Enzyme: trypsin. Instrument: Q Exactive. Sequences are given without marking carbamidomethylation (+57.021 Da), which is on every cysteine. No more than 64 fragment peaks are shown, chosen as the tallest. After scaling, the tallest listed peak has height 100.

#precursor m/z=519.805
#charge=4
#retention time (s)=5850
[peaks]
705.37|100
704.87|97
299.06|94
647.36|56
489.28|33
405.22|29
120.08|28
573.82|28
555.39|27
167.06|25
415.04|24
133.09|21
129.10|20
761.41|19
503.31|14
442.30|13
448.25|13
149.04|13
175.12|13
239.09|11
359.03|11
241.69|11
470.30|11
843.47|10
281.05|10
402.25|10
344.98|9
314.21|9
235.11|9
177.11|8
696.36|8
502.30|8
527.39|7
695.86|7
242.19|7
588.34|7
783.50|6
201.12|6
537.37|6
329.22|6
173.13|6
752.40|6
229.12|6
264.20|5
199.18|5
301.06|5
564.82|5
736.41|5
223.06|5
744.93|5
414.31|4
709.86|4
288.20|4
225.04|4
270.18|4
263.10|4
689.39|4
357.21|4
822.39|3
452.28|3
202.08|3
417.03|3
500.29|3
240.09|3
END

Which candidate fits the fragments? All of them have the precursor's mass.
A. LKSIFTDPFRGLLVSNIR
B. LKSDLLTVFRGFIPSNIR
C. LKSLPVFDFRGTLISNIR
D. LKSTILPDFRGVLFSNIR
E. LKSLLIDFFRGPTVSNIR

E fits best.

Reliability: 0.99
Assigned peaks:
175.12 y1
288.20 y2
402.25 y3
489.28 y4
588.34 y5
689.39 y6
843.47 y8
500.29 y9^2+
573.82 y10^2+
647.36 y11^2+
704.87 y12^2+
761.41 y13^2+
242.19 b2
329.22 b3
442.30 b4
555.39 b5
783.50 b7
744.93 b13^2+
564.82 y10-H2O^2+
695.86 y12-H2O^2+
696.36 y12-NH3^2+
752.40 y13-H2O^2+
537.37 b5-H2O
736.41 b13-NH3^2+
414.31 a4
527.39 a5
173.13 int. SL-CO
201.12 int. SL
202.08 int. SN
229.12 int. ID
235.11 int. DF-CO
263.10 int. DF
314.21 int. SLL
120.08 Imm-F
705.37 y12^2+ 13C